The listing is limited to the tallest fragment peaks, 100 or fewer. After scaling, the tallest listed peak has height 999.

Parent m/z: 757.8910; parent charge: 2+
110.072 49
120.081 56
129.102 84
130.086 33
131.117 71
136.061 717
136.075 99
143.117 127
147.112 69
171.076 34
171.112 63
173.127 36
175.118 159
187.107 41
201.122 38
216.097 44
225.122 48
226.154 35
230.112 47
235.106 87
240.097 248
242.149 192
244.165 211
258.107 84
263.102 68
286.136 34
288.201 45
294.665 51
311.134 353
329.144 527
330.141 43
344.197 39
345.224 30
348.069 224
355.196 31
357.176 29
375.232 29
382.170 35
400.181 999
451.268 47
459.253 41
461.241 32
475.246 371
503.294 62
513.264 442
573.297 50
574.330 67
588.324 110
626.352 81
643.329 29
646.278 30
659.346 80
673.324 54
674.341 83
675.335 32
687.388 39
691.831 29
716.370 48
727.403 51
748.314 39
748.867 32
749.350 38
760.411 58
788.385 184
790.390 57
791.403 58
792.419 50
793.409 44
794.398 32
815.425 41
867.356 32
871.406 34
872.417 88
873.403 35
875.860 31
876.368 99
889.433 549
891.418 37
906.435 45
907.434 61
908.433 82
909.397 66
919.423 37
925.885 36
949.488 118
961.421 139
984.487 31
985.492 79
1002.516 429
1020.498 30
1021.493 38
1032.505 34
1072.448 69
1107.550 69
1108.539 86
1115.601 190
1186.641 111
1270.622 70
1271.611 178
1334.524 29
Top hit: [Formyl]-AASAALITNTNSQPK - 80%; alternatively AAS[Formyl]AALITNTNSQPK - 10%
Measured neutral mass: 1513.767 Da
Fragment matches under the best match:
147.112 y1
244.165 y2
459.253 y4
573.297 y5
674.341 y6
788.385 y7
889.433 y8
1002.516 y9
1115.601 y10
1186.641 y11
171.076 b2
258.107 b3
329.144 b4
400.181 b5
513.264 b6
626.352 b7
727.403 b8
1271.611 b13
129.102 y1-18
130.086 y1-17
226.154 y2-18
355.196 y3-17
872.417 y8-17
985.492 y9-17
240.097 b3-18
311.134 b4-18
382.170 b5-18
230.112 a3
216.097 int TN
330.141 int NTN

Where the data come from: Conditions of this sample: organism: Synechococcus; treatment: cyanophage infection. Digestion protease: trypsin. MS instrument: Q Exactive | fragmentation: HCD.